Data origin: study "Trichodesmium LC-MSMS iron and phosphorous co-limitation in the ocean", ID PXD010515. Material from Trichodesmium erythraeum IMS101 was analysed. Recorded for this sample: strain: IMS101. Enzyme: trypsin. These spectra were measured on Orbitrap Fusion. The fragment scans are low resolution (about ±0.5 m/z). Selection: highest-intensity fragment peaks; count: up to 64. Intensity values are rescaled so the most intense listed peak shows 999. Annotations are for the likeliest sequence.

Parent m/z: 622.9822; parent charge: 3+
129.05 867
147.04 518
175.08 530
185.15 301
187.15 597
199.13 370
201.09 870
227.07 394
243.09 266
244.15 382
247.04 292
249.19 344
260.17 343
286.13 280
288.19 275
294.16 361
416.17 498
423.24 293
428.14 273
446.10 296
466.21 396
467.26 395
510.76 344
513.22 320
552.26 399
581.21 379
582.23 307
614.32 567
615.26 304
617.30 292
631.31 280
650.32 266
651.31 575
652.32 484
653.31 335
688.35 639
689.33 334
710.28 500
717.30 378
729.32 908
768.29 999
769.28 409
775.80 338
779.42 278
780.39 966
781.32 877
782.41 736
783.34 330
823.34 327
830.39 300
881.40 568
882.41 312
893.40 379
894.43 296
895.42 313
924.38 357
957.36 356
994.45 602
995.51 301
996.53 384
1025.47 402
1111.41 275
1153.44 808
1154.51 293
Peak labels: y1 +K at 147.04, y2 +F at 294.16, y3 +E at 423.24, y4 +E at 552.26, y6 +SE at 768.29, y7 +L at 881.40, y8 +L at 994.45, y13^3 at 513.22, b4 at 446.10, b6 +GK at 631.31, y1-H2O at 129.05, b5-H2O^2 at 243.09, b4-H2O or b8-H2O^2 at 428.14, prec-H2O^3 at 617.30, y6 isotope at 769.28, y7 isotope at 882.41, y8 isotope at 995.51
Ranked matches:
- KSDN[+0.9840]GKLELLSEEEFK - 0.95
Modifications: deamidation on N4; Matched intensity: 26%; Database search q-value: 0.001; From protein: DUF3727 domain-containing protein (Tery_4377, Q10WK6); Residues: 159-174; Taxon: Trichodesmium erythraeum; Residues whose order the peaks leave open: K1-D3, G5-K6, L7-E8, S11-E12